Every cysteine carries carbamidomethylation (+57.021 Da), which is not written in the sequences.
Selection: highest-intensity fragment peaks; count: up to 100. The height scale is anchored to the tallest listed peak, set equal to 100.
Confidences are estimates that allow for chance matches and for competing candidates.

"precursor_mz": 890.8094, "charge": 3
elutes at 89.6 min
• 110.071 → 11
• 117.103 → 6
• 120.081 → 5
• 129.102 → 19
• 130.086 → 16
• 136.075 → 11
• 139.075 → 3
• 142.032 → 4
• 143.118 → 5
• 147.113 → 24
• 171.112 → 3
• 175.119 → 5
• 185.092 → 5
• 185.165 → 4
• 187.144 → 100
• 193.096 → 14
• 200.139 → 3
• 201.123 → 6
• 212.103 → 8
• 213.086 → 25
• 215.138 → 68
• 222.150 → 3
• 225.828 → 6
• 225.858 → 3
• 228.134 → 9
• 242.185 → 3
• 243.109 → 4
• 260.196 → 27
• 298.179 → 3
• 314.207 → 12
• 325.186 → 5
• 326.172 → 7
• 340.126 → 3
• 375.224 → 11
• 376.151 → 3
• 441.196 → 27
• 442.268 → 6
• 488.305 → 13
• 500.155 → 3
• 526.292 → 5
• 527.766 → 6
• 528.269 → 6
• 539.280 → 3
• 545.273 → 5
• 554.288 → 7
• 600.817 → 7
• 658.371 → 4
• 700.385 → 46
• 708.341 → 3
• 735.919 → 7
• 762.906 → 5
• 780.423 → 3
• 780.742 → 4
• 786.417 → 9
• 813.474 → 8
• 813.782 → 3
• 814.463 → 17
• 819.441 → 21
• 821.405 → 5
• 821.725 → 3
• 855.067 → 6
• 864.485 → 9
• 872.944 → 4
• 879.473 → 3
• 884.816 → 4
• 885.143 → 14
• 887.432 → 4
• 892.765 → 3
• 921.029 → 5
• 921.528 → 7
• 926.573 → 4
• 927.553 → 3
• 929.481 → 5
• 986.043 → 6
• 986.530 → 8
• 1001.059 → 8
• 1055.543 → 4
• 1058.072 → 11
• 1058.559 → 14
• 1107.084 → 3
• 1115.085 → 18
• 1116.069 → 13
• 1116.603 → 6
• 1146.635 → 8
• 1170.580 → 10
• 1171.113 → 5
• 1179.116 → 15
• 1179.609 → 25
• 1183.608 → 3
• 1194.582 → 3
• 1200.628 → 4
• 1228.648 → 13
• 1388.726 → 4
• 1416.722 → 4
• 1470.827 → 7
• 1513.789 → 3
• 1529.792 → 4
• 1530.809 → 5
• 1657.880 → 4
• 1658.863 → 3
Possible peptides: no confident match

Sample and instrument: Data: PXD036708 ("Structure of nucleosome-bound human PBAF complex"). Sample origin: Homo sapiens. Sample conditions: strain: Expi293F; material: purified recombinant PBAF complex bound to acetylated nucleosome; treatment: DSS cross-linking with ADP-BeF3. Proteolysis was carried out with trypsin. Fragmentation by HCD; spectra measured on Q Exactive.